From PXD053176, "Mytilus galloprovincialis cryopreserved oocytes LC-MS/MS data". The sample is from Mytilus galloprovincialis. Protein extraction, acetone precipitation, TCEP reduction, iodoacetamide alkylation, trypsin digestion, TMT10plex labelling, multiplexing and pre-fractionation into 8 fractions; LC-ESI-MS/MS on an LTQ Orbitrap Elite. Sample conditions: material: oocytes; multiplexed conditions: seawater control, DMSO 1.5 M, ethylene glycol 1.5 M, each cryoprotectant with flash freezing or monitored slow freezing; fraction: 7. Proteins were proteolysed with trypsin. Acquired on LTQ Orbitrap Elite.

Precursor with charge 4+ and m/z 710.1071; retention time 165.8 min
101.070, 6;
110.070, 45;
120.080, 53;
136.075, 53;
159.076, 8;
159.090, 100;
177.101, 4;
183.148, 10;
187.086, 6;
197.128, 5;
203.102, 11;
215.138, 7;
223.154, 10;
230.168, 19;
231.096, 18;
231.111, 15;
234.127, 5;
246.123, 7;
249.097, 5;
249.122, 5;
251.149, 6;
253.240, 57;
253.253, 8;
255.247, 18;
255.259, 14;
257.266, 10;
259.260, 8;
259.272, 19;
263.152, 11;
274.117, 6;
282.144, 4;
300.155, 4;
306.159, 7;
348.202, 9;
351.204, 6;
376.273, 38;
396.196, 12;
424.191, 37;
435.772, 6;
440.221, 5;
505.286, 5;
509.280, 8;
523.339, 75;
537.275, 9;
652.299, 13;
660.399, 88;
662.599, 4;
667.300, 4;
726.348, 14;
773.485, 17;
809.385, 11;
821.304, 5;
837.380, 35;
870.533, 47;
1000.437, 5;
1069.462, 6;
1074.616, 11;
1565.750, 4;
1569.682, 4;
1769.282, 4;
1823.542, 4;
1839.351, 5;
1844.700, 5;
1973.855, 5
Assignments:
- 376.273: y1
- 523.339: y2
- 660.399: y3
- 773.485: y4
- 870.533: y5
- 435.772: y5^2
- 1074.616: y7
- 159.076: b2
- 424.191: b4
- 537.275: b5
- 652.299: b6
- 837.380: b8
- 1000.437: b9
- 1069.462: b10-H2O
- 396.196: a4
- 509.280: a5
- 809.385: a8
- 203.102: internal-TE-CO
- 223.154: internal-HI-CO
- 231.096: internal-TE
- 231.111: internal-FT-H2O
- 246.123: internal-SW-CO
- 249.122: internal-FT
- 251.149: internal-HI
- 274.117: internal-SW
- 282.144: internal-EIG-H2O
- 300.155: internal-EIG
- 348.202: internal-PIH
- 101.070: imm(Q)
- 110.070: imm(H)
- 120.080: imm(F)
- 136.075: imm(Y)
- 159.090: imm(W)
- 230.168: cleaved tag
ID: SAQHIDGQYSWFTEIGFPIHFK(+229.16)
ID confidence: very strong, 99%
Modified residues: a TMT 6/10/11-plex tag on K22; Calculated monoisotopic mass: 2836.4176 Da; Precursor mass error: -6.4 ppm; Cleavages seen: 12 of 21; Precursor neutral mass: 2836.399 Da